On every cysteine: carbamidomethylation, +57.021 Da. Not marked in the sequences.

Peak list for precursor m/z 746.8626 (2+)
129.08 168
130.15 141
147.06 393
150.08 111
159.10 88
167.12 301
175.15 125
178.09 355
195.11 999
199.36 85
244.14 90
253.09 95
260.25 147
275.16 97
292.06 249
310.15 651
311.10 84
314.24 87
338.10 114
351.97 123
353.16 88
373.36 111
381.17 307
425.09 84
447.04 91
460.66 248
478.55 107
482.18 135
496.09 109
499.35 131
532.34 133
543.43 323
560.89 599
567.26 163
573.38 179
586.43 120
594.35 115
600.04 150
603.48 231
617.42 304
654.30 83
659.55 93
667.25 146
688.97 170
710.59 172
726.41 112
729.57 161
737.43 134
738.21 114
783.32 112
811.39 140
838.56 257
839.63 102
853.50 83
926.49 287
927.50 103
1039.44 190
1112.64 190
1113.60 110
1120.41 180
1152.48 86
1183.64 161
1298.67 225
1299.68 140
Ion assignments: 147.06 y1 +K, 260.25 y2 +I, 373.36 y3 +L, 573.38 y5 +AE, 710.59 y6 +H, 926.49 y8 +SE, 1112.64 y9 +W, 1183.64 y10 +A, 1298.67 y11 +D, 195.11 b2 +GH, 310.15 b3 +D, 381.17 b4 +A, 567.26 b5 +W, 654.30 b6 +S, 783.32 b7 +E, 1120.41 b10 +HAE, 560.89 b10^2+, 617.42 b11^2+ +L, 129.08 y1-18, 292.06 b3-18, 167.12 a2, 159.10 imm W, 927.50 y8 isotope, 1113.60 y9 isotope, 1299.68 y11 isotope
Matches:
#1 GHDAWSEHAELIK, probability 99%
Elemental formula: C66H97N19O21 | Precursor mass error: +0.0 ppm | Share of listed intensity explained: 55% | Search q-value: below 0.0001 | Neutral mass: 1491.711 Da

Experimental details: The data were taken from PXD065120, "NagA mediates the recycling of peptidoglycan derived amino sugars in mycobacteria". In terms of species, the sample is from Mycolicibacterium smegmatis. Sample details: material: whole cells; medium: Middlebrook 7H9; time: mid-exponential phase (OD600 0.8); genotype: wild type. The proteins underwent trypsin digestion. Instrument = Orbitrap Fusion. The fragment scans are low resolution (about ±0.5 m/z).